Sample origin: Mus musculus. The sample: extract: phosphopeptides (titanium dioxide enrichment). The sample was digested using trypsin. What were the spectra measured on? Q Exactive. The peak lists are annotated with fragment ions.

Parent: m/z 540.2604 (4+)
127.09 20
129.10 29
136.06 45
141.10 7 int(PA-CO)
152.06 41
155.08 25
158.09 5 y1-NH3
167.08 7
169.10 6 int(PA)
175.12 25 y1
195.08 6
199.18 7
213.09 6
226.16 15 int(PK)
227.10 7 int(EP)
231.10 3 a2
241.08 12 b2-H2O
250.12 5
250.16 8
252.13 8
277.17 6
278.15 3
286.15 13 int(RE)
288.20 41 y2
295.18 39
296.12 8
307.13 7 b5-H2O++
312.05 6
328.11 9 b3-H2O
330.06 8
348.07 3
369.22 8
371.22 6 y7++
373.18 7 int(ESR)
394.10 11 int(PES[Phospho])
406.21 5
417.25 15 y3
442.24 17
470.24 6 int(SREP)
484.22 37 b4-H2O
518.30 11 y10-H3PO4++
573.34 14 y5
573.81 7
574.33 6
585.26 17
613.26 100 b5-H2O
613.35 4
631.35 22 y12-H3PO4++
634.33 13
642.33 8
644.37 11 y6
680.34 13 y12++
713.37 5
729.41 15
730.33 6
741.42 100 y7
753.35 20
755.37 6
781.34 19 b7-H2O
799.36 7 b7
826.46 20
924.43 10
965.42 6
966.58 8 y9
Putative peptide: EESREPAPES[Phospho]PKPAGVEIR
Posterior probability: 99%
Mods: phosphorylation on S10
Formula: C88H145N26O35P
Theoretical neutral mass: 2157.0103 Da
Protein: Dihydropyrimidinase-like 3 (Dpysl3, E9PWE8)
Species: Mus musculus
Observed mass: 2157.012 Da
Order not shown by the fragments: E1-A7, P8-S10, P11-K12, G15-V16